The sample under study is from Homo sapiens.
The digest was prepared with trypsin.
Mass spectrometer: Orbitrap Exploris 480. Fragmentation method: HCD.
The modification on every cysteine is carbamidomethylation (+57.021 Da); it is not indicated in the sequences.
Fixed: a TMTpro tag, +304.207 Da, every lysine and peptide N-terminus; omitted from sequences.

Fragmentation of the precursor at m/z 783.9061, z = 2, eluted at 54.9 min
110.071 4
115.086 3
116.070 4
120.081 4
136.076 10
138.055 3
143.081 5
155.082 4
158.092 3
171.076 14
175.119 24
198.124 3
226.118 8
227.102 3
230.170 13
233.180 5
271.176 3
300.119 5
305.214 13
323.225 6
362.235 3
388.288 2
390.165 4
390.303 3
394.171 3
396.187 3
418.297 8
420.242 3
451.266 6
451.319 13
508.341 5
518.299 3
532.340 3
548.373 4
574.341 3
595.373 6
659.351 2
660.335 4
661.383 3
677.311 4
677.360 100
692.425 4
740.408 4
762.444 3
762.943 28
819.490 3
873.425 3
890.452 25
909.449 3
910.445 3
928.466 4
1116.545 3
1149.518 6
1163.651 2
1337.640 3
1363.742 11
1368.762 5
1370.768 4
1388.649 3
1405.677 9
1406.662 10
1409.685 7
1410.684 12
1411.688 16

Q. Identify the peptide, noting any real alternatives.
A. INENDPEYIR
Estimated confidence: 99%

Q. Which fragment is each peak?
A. 677.360: y5 | 890.452: b5 | 175.119: y1 | 305.214: tag ion | 136.076: Imm-Y | 418.297: b1 | 451.266: y3 | 1149.518: y9 | 660.335: y5-NH3 | 390.165: int PEY | 873.425: b5-NH3 | 390.303: a1 | 661.383: b3 | 1116.545: b7 | 532.340: b2 | 271.176: y2-NH3 | 158.092: y1-NH3 | 227.102: int PE | 659.351: y5-H2O

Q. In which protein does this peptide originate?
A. Gamma-adducin (ADD3, Q9UEY8), residues 28 to 37.

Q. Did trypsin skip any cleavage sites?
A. None present.

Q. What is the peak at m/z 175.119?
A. m/z 175.119: y1, the last residue (R), charge 1+.